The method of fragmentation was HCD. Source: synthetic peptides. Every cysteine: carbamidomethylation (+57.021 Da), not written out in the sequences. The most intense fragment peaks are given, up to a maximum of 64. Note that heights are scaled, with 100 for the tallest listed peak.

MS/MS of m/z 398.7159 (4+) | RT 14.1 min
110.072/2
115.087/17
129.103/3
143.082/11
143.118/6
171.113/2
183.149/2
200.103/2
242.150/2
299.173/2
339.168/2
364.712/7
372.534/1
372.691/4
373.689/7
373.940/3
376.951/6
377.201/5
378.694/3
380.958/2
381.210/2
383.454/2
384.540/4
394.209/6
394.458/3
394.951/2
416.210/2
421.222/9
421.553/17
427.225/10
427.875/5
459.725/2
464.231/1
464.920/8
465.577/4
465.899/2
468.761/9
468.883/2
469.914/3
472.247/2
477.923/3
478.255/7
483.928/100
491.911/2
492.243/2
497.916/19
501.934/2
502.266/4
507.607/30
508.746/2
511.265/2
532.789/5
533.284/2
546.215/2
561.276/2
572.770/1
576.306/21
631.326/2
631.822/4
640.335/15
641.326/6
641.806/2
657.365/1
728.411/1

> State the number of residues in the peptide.
Number of residues: 16.

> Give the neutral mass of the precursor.
1590.834 Da, which is the difference m/z − 1.00728 multiplied by 4.

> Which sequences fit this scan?
AAGLQSQHAPGSGRVR - very strong

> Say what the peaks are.
110.072 immonium H, 115.087 a2, 143.082 b2, 143.118 internal GL-CO, 171.113 internal GL, 200.103 b3, 242.150 internal LQ, 299.173 internal GLQ, 364.712 y7++, 380.958 y15++++, 381.210 y15++++ iso1, 384.540 y11+++, 394.458 parent-NH3++++, 427.225 y12+++, 464.920 y13+++, 468.761 y9++, 472.247 b10-H2O++, 483.928 y14+++, 507.607 y15+++, 532.789 y10++, 576.306 y11++, 631.326 y12-H2O++, 631.822 y12-NH3++, 640.335 y12++, 728.411 y7